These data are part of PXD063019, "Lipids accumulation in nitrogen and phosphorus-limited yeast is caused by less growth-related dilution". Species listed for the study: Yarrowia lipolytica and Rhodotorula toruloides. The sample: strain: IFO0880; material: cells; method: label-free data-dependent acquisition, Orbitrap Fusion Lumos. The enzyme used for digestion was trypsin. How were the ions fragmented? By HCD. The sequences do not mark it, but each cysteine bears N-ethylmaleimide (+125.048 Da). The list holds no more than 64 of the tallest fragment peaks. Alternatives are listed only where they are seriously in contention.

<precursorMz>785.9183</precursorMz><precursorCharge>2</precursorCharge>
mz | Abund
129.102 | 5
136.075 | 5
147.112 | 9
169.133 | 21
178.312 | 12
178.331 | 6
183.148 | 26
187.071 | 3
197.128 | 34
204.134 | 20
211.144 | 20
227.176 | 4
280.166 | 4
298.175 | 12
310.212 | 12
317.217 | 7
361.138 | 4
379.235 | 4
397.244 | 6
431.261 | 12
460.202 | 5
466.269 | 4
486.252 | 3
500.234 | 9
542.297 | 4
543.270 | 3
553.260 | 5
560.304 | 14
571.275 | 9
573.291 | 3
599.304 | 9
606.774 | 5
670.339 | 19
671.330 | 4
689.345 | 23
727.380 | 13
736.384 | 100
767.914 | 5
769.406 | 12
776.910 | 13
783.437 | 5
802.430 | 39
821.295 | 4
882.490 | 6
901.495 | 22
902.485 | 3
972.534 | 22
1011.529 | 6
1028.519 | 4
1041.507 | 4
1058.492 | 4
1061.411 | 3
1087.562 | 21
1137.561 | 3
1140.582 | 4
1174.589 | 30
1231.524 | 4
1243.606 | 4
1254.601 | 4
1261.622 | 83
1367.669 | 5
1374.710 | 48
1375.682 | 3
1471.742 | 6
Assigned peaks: 147.112 = y1 | 204.134 = y2 | 317.217 = y3 | 431.261 = y4 | 560.304 = y5 | 689.345 = y6 | 802.430 = y7 | 901.495 = y8 | 972.534 = y9 | 1087.562 = y10 | 1174.589 = y11 | 1261.622 = y12 | 1374.710 = y13 | 736.384 = y14^2+ | 197.128 = b2 | 310.212 = b3 | 397.244 = b4 | 599.304 = b6 | 670.339 = b7 | 769.406 = b8 | 882.490 = b9 | 1011.529 = b10 | 1140.582 = b11 | 129.102 = y1-H2O | 542.297 = y5-H2O | 543.270 = y5-NH3 | 671.330 = y6-H2O | 1243.606 = y12-H2O | 727.380 = y14-H2O^2+ | 379.235 = b4-H2O | 466.269 = b5-H2O | 169.133 = a2 | 776.910 = prec-H2O^2+ | 183.148 = int(PL-CO) | 187.071 = int(N[Deamidated]A) | 211.144 = int(PL) | 280.166 = int(PLS-H2O) | 298.175 = int(PLS) | 500.234 = int(PLSSN[Deamidated]) | 571.275 = int(PLSSN[Deamidated]A)
Suggested sequence: VPLSSN[Deamidated]AVIEENLGK
ID confidence: 0.99
Formula: C68H115N17O25 | Intensity explained: 87% | Backbone bonds with an ion: 14 of 14 | Order not fixed by the main ion series: none